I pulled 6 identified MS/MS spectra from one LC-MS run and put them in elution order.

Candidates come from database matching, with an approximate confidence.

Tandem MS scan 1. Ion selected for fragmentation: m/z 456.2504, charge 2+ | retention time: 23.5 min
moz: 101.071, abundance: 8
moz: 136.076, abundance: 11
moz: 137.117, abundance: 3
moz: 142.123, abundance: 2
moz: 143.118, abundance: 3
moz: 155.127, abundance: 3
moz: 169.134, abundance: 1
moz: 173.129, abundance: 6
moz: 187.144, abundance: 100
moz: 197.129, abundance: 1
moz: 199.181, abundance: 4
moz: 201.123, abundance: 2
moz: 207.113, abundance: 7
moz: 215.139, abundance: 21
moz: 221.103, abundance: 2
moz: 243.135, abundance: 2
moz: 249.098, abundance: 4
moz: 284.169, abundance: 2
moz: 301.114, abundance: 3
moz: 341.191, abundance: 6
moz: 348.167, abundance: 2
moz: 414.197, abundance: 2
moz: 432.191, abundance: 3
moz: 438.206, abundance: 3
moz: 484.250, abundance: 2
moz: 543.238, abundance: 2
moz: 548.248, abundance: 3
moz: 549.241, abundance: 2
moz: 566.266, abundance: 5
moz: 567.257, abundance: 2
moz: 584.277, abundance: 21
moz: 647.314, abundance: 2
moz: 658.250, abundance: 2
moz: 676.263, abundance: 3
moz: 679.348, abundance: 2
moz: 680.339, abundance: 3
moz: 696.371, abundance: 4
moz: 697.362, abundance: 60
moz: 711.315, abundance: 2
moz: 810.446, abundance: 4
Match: TIIGGEGEK[Label:13C(6)15N(2)]
Probability: 99%
Calculated monoisotopic mass: 910.4851 Da | Intensity explained: 74% | Residues whose order the peaks leave open: G4-E6
Interpreted peaks: {"y1-H2O+": 137.117, "y1+": 155.127, "a2+": 187.144, "b2-H2O+": 197.129, "b2+": 215.139, "y2+": 284.169, "internal GGEG": 301.114, "y3+": 341.191, "y6-H2O+": 566.266, "y6-NH3+": 567.257, "y6+": 584.277, "y7-H2O+": 679.348, "y7-NH3+": 680.339, "y7+": 697.362, "y8+": 810.446}

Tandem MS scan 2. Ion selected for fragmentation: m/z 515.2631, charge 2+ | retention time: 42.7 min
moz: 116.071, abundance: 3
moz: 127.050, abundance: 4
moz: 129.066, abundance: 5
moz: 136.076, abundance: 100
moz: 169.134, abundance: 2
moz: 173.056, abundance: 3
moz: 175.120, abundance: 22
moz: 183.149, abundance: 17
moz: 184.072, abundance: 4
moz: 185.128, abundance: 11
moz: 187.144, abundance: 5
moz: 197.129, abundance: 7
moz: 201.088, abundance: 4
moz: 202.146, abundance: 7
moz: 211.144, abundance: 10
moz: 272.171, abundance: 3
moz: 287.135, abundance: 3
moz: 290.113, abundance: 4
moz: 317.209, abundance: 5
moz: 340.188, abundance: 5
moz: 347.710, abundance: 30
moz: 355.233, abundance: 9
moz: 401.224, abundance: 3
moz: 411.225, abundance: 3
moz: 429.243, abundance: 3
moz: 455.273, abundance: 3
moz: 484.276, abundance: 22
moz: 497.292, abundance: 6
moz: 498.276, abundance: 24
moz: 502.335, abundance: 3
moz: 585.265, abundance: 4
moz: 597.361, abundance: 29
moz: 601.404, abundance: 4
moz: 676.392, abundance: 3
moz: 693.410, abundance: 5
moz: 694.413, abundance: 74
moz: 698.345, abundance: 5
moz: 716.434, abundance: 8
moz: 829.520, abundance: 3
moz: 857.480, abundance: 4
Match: GDYPLEAVR[Label:13C(6)15N(4)]
Probability: 99%
Calculated monoisotopic mass: 1028.5166 Da | Intensity explained: 69% | Residues whose order the peaks leave open: G1-D2, A7-V8
Interpreted peaks: {"imm. Y": 136.076, "b2+": 173.056, "internal PL-CO": 183.149, "y1+": 185.128, "internal EA": 201.088, "internal PL": 211.144, "internal PLE": 340.188, "y6++": 347.710, "y3+": 355.233, "internal PLEA": 411.225, "y7++": 429.243, "y4+": 484.276, "y5+": 597.361, "y6+": 694.413, "y7+": 857.480}

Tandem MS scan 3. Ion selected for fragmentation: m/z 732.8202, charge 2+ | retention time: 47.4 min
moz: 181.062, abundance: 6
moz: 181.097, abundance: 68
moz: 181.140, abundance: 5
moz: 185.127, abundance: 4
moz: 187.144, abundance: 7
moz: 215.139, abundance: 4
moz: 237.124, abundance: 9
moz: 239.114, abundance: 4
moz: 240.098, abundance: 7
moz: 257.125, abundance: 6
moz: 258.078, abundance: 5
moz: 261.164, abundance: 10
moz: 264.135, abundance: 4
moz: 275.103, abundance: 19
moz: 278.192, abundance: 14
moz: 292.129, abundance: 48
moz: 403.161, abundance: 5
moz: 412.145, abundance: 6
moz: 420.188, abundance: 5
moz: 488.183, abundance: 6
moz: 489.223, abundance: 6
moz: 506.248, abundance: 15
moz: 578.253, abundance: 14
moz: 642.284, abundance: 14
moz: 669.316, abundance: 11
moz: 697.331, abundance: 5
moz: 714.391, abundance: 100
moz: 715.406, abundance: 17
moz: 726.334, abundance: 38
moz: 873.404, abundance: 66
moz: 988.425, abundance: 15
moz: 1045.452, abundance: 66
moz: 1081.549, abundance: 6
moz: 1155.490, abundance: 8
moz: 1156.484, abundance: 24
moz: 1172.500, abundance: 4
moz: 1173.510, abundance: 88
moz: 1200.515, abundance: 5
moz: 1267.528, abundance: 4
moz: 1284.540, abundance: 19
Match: YQQGDFGYC[+125.0477]PR[+6.0201]
Probability: 90%
Interpreted peaks: {"y1+": 181.140, "internal QQ": 257.125, "y2-NH3+": 261.164, "a2+": 264.135, "b2-NH3+": 275.103, "y2+": 278.192, "b2+": 292.129, "b3-NH3+": 403.161, "b3+": 420.188, "y3-NH3+": 489.223, "y3+": 506.248, "y9-H2O++": 578.253, "y10-H2O++": 642.284, "y4+": 669.316, "y5+": 726.334, "y6+": 873.404, "y7+": 988.425, "y8+": 1045.452, "y9-H2O+": 1155.490, "y9-NH3+": 1156.484, "y9+": 1173.510, "y10-NH3+": 1284.540}

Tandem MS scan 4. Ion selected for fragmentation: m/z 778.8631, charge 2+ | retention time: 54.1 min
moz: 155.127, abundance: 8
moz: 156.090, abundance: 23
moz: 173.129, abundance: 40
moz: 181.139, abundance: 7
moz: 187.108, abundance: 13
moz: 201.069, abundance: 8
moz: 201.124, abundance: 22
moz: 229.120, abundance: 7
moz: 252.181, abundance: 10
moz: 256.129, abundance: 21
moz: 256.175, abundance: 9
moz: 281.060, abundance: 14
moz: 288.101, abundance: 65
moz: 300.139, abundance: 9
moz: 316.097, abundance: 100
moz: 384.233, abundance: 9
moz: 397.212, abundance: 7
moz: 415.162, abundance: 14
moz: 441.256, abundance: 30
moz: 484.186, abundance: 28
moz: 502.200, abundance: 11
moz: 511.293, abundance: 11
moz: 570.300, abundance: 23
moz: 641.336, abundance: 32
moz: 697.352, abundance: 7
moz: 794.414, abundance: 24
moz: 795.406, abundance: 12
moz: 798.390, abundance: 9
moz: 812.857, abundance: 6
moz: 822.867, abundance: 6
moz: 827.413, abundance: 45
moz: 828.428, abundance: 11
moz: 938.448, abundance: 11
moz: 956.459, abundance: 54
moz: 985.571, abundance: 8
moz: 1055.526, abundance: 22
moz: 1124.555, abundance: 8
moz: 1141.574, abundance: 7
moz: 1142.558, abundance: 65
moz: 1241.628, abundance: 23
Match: SC[+125.0477]VSVEWAEGGATK[+8.0142]
Probability: 90%
Interpreted peaks: {"y1+": 155.127, "internal VS": 187.108, "internal VE-CO": 201.124, "internal VE": 229.120, "y2+": 256.175, "a2+": 288.101, "b2+": 316.097, "y4+": 384.233, "b3+": 415.162, "y5+": 441.256, "b4-H2O+": 484.186, "b4+": 502.200, "y6+": 570.300, "y7+": 641.336, "y8+": 827.413, "y9-H2O+": 938.448, "y9+": 956.459, "y10+": 1055.526, "y11-H2O+": 1124.555, "y11+": 1142.558, "y12+": 1241.628}

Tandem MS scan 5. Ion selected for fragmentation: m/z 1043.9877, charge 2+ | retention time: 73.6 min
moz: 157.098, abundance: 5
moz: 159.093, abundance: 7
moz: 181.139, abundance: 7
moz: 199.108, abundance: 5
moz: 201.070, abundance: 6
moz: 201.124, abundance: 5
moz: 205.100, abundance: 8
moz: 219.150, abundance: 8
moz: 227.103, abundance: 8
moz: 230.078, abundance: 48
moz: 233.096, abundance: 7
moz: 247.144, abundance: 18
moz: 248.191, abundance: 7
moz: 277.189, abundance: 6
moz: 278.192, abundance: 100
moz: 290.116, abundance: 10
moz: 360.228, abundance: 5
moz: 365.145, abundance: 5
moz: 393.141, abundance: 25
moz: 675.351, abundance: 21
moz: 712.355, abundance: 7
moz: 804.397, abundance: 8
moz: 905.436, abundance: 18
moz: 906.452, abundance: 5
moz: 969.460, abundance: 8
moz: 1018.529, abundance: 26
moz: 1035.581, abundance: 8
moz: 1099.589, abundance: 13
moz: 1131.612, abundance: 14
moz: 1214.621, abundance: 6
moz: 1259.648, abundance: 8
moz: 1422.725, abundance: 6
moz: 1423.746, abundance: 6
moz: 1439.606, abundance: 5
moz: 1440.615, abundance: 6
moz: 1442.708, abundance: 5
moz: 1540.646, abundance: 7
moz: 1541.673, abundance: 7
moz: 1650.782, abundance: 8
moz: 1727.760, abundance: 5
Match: TMGFC[+125.0477]YQILTEPNADPR[+6.0201]
Probability: 90%
Interpreted peaks: {"y1+": 181.139, "internal EP-CO": 199.108, "a2+": 205.100, "internal EP": 227.103, "b2+": 233.096, "y2+": 278.192, "b3+": 290.116, "y6+": 675.351, "y7+": 804.397, "y8+": 905.436, "y9+": 1018.529, "y10+": 1131.612, "y11+": 1259.648, "y12+": 1422.725, "y13+": 1650.782}

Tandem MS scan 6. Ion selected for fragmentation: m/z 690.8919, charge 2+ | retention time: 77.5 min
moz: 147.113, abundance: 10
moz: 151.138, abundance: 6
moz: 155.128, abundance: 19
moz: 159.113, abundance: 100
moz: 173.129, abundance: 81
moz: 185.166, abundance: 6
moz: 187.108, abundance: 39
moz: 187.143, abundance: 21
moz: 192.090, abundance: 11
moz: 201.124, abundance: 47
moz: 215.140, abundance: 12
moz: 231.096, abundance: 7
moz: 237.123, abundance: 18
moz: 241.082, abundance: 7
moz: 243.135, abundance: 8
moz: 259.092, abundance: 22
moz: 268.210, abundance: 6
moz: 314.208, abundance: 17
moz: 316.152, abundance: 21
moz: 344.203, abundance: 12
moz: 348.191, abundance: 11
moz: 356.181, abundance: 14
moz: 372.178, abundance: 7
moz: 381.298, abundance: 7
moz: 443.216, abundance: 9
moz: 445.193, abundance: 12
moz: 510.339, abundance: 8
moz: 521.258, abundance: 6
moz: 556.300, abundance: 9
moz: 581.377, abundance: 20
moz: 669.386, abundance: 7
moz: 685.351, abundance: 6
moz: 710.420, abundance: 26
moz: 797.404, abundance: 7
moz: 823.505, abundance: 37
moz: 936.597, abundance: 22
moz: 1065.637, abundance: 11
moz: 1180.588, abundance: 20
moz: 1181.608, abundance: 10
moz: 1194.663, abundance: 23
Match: SVEELLEAELLK[Label:13C(6)15N(2)]
Probability: 99%
Calculated monoisotopic mass: 1379.7639 Da | Intensity explained: 57% | Residues whose order the peaks leave open: S1-V2
Interpreted peaks: {"y1+": 155.128, "a2+": 159.113, "b2+": 187.108, "internal EL-CO": 215.140, "internal EE-CO": 231.096, "internal EE-H2O": 241.082, "internal EL": 243.135, "internal EE": 259.092, "y2+": 268.210, "b3+": 316.152, "internal EEL": 372.178, "y3+": 381.298, "internal LEAE": 443.216, "b4+": 445.193, "y4+": 510.339, "y5+": 581.377, "y6+": 710.420, "y7+": 823.505, "y8+": 936.597, "y9+": 1065.637, "y10+": 1194.663}

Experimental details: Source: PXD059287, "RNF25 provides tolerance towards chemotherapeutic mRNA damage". Sample organism: Homo sapiens. Sample details: strain: HAP1; material: cells; dose: 5 µM; time: 4 hours; extract: diGly (ubiquitin remnant) peptide enrichment. The protease used was trypsin. Instrument used: Q Exactive Plus. Fragmentation used: HCD.